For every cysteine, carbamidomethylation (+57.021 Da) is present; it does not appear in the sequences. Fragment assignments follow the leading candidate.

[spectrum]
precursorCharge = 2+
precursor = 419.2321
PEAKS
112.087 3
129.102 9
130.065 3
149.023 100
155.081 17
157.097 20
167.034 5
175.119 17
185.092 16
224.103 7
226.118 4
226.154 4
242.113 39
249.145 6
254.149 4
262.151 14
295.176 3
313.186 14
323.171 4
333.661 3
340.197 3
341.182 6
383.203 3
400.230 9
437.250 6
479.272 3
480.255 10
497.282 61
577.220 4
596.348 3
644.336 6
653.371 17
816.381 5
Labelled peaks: 497.282: y4, 242.113: b3, 157.097: a2, 155.081: internal PG, 653.371: y6, 175.119: y1, 185.092: b2, 313.186: a4, 480.255: y4-NH3, 400.230: y3, 224.103: b3-H2O, 341.182: b4, 249.145: y4^2, 254.149: internal PGV, 226.118: internal PQ, 323.171: b4-H2O, 383.203: y3-NH3, 112.087: imm R-NH3, 596.348: y5, 479.272: y4-H2O
Best match: SPGVPPQR [near certain, 99%]
PTMs: none
Formula: C36H60N12O11
Monoisotopic mass: 836.4505 Da
Error: -1.0 ppm
Share of listed intensity explained: 61%
Backbone bonds with an ion: 5 of 7
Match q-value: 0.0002
Protein match: Fetuin-B (Fetub, Q9QX79)

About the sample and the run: The sample is from Rattus norvegicus. Sample conditions: method: nanoLC-MS/MS, data-dependent acquisition, label-free. Peptides were produced with trypsin as the protease.